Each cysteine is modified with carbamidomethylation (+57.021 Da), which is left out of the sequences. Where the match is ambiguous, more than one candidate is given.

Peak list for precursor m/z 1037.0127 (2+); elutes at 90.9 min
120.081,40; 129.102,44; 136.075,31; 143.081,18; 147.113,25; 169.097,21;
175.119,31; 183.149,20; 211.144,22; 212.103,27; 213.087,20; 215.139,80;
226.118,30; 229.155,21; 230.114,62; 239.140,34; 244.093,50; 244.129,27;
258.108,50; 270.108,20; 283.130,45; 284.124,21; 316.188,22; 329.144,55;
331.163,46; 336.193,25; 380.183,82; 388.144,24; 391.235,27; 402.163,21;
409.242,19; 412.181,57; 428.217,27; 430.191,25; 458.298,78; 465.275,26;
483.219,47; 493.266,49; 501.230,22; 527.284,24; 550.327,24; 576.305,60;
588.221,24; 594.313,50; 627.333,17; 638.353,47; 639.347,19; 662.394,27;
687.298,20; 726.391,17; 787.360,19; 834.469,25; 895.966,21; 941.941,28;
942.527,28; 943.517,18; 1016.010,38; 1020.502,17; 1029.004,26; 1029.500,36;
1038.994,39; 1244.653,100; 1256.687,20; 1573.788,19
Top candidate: (+43.01)-VDATANDVPDEIQGFPTIK
How sure: 90%
Formula: C90H141N23O33 | Calculated monoisotopic mass: 2072.0062 Da | Cleavages seen: 8 of 18 | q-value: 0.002 | Observed mass: 2072.011 Da | Stretches of unproven order: N6-V8, P9-F15, P16-I18
Fragment annotation:
mz,ion
147.113,y1+
458.298,y4+
1244.653,y11+
143.081,b1+
258.108,b2+
329.144,b3+
430.191,b4+
501.230,b5+
129.102,y1-H2O+
412.181,b4-H2O+
483.219,b5-H2O+
230.114,a2+
226.118,internal ATA-H2O
244.129,internal ATA
402.163,internal TAND
428.217,internal EIQG
120.081,immonium F

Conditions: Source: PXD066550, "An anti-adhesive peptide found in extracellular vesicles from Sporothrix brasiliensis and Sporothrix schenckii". Material from Sporothrix sp. was analysed. Enzyme: trypsin. Mass spectrometer: Orbitrap Exploris 480. Fragmentation method: HCD.